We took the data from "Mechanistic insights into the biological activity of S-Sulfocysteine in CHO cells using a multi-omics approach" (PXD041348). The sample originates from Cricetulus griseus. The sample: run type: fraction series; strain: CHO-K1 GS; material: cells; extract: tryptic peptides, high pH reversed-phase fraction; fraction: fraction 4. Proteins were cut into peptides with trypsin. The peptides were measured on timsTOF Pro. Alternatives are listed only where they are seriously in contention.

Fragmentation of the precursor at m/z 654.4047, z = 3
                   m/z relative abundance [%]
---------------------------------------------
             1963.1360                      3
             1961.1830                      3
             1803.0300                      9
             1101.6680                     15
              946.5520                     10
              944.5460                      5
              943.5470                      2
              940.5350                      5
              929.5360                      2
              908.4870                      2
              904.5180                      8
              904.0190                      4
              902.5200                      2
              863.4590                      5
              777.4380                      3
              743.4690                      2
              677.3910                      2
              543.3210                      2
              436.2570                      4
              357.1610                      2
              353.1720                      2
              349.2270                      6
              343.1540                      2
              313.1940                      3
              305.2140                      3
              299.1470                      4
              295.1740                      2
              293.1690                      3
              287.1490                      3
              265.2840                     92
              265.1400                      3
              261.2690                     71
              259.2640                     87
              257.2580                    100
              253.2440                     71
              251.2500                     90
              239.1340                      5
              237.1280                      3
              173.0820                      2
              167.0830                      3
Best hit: [TMTpro]-AVSSQMIGK[TMTpro]K[TMTpro] [60%]
Assignments:
- intact tag, 305.2140
- b5+, 777.4380
- b6+, 908.4870